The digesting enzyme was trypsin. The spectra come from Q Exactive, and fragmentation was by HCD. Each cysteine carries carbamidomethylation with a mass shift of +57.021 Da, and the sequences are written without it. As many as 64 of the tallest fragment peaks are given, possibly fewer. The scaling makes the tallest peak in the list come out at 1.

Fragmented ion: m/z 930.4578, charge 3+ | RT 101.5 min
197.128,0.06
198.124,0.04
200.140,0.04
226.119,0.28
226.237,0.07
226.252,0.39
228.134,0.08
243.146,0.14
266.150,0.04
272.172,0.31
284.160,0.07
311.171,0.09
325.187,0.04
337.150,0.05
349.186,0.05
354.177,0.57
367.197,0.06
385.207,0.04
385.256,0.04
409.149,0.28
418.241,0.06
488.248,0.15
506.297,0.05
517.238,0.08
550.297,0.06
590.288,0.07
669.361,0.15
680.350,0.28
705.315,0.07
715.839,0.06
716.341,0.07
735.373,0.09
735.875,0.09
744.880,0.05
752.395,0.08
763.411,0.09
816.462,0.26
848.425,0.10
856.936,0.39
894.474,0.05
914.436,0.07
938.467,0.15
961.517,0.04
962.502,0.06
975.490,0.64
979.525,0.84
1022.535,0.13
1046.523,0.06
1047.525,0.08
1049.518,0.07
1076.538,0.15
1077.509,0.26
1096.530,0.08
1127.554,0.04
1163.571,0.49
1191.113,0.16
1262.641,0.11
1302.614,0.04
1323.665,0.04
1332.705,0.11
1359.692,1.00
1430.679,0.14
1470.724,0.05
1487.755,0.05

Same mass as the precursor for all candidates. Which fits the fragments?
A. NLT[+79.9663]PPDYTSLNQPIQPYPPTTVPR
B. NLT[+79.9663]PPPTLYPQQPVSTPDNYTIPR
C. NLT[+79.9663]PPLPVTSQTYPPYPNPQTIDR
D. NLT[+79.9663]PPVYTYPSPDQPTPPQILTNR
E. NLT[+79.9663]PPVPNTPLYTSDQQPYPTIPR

B, i.e. NLT[+79.9663]PPPTLYPQQPVSTPDNYTIPR.

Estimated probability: 0.99
Fragment ions: 272.172 is y2 | 385.256 is y3 | 325.187 is y5^2 | 763.411 is y6 | 975.490 is y8 | 488.248 is y8^2 | 1076.538 is y9 | 1163.571 is y10 | 1262.641 is y11 | 1359.692 is y12 | 680.350 is y12^2 | 1487.755 is y13 | 856.936 is y15^2 | 938.467 is y16^2 | 1191.113 is y21^2 | 228.134 is b2 | 409.149 is b3 | 914.436 is b8 | 1077.509 is b9 | 1302.614 is b11 | 1430.679 is b12 | 1470.724 is y13-17 | 735.373 is y13-18^2 | 848.425 is y15-17^2 | 311.171 is b3-98 | 816.462 is b8-98 | 979.525 is b9-98 | 1332.705 is b12-98 | 200.140 is a2 | 197.128 is internal PV | 198.124 is internal PQ-28 | 226.119 is internal PQ | 266.150 is internal PVS-18 | 284.160 is internal PVS | 354.177 is internal PQQ | 385.207 is internal PVST | 506.297 is internal PPPTL | 517.238 is internal YPQQ | 550.297 is internal PQQPV | 669.361 is internal PPPTLY | 735.875 is y13-18^2+i